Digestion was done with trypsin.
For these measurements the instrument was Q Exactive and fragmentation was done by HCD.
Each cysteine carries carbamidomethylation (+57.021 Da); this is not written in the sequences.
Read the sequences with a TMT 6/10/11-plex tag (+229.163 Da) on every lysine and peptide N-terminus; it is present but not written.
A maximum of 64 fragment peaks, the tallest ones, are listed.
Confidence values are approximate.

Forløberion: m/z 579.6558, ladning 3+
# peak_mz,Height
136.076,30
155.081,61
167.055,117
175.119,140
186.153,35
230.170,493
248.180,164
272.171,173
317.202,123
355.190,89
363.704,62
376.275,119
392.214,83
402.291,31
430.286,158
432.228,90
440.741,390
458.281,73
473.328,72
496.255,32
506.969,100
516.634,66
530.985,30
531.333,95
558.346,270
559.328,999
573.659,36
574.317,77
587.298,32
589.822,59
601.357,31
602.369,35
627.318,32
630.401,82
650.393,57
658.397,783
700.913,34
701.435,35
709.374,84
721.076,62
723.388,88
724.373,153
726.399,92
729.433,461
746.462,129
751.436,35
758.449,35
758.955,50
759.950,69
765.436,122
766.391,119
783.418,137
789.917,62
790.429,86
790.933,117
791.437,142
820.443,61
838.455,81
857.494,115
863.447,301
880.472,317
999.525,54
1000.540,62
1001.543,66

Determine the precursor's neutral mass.
1735.946 Da, i.e. (m/z − 1.00728) × 3.

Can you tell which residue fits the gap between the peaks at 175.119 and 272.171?
Difference 97.052, in line with proline (P) (residue mass 97.053).

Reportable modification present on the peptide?
No reportable modification.

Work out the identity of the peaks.
* 175.119 = y1
* 272.171 = y2
* 726.399 = y6
* 363.704 = y6^2
* 783.418 = y7
* 392.214 = y7^2
* 880.472 = y8
* 440.741 = y8^2
* 589.822 = y11^2
* 317.202 = b1
* 430.286 = b2
* 559.328 = b3
* 658.397 = b4
* 729.433 = b5
* 857.494 = b6
* 709.374 = y6-NH3
* 355.190 = y6-NH3^2
* 766.391 = y7-NH3
* 863.447 = y8-NH3
* 432.228 = y8-NH3^2
* 496.255 = y9-NH3^2
* 402.291 = a2
* 531.333 = a3
* 630.401 = a4
* 701.435 = a5
* 573.659 = precursor-H2O^3
* 155.081 = int PG
* 230.170 = intact tag

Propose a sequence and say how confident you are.
SLEVAQPGPSNRPR
Confidence: very strong